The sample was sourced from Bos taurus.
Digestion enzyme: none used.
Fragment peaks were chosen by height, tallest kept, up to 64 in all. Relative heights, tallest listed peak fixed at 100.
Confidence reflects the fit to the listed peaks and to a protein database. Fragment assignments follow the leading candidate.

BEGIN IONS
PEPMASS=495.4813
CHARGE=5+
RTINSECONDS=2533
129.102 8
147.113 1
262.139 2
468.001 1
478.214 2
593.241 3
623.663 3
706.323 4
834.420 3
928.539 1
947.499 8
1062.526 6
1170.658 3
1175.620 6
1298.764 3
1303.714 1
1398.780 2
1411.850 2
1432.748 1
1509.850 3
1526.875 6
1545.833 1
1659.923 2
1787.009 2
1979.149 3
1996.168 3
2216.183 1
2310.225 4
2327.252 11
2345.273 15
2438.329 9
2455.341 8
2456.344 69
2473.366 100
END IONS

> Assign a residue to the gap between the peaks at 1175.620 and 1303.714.
Taking the difference yields 128.094, in agreement with lysine (K), residue mass 128.095.

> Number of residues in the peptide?
It has 21 residues.

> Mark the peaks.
[(147.113, "y1 +K"), (262.139, "y2 +D"), (478.214, "y4 +SE"), (593.241, "y5 +D"), (706.323, "y6 +L"), (834.420, "y7 +K"), (947.499, "y8 +I"), (1062.526, "y9 +D"), (1175.620, "y10 +L"), (1303.714, "y11 +K"), (1432.748, "y12 +E"), (1545.833, "y13 +I"), (1787.009, "y15 +KL"), (2345.273, "y20"), (129.102, "b2^2 +KK"), (928.539, "b8"), (1170.658, "b10 +IE"), (1298.764, "b11 +K"), (1411.850, "b12 +L"), (1526.875, "b13 +D"), (1996.168, "b17"), (2327.252, "b20 +SED"), (1509.850, "b13-NH3"), (1979.149, "b17-NH3"), (2310.225, "b20-NH3"), (2473.366, "p")]

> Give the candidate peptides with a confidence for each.
KKEETAKLIEKLDIKLDSEDK
Probability: 99%
Alternative assignments: none in contention